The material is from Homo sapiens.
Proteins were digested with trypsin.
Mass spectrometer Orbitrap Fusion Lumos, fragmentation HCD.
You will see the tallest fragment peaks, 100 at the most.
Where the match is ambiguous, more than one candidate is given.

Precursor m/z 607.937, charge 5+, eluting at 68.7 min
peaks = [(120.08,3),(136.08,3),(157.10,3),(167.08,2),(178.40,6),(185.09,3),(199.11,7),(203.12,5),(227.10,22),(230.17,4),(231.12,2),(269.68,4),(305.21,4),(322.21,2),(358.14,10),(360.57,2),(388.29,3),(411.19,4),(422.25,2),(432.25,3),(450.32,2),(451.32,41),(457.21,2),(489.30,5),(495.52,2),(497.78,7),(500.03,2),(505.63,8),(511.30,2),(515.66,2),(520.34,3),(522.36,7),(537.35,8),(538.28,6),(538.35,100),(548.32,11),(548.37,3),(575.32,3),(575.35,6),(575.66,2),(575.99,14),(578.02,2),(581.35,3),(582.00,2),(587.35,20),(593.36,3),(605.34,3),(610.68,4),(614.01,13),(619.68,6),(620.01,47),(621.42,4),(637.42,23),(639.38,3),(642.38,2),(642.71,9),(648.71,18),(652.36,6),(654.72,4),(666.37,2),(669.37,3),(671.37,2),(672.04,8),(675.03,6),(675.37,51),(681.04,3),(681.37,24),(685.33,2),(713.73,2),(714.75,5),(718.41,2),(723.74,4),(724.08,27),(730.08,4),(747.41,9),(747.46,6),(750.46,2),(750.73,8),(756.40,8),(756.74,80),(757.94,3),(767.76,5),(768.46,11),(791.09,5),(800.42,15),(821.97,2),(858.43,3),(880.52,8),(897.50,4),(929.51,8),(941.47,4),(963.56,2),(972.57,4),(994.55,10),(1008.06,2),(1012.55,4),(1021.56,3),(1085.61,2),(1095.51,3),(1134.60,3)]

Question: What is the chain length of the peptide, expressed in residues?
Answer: 18 residues long.

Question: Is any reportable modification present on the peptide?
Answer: Yes - a TMTpro tag on the N-terminus, phosphorylation on S3, a TMTpro tag on K4 and a TMTpro tag on K18.

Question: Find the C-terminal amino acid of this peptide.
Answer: That is lysine (K).

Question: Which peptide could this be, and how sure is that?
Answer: {"[TMTpro]-RLS[Phospho]K[TMTpro]PPFQTNPSPEMVSK[TMTpro]": "very strong, 99%"}

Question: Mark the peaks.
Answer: y1 451.32 | y2 538.35 | y2(2+) 269.68 | y3 637.42 | y4 768.46 | y5 897.50 | y6 994.55 | y6(2+) 497.78 | b4(2+) 587.35 | b7(2+) 757.94 | b7(3+) 505.63 | b8(2+) 821.97 | b8(3+) 548.32 | b9(3+) 582.00 | b10(2+) 929.51 | b10(3+) 620.01 | b11(3+) 652.36 | b12(2+) 1021.56 | b12(3+) 681.37 | b13(3+) 713.73 | b14(2+) 1134.60 | b14(3+) 756.74 | b15(3+) 800.42 | y2-18 520.34 | b3-98(2+) 322.21 | b10-98(2+) 880.52 | b12-98(2+) 972.57 | b12-18(2+) 1012.55 | b14-98(2+) 1085.61 | internal-PS-28 157.10 | internal-PS-18 167.08 | internal-PS 185.09 | internal-PE-28 199.11 | internal-MV-28 203.12 | internal-PE 227.10 | internal-MV 231.12 | internal-PEM 358.14 | internal-PSPE 411.19 | internal-PEMV 457.21 | internal-PPFQTN 685.33 | imm F 120.08 | tag ion 305.21

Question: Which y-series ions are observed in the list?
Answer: y1, y2, y3, y4, y5 and y6.

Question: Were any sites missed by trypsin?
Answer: 1 left uncut: after R1.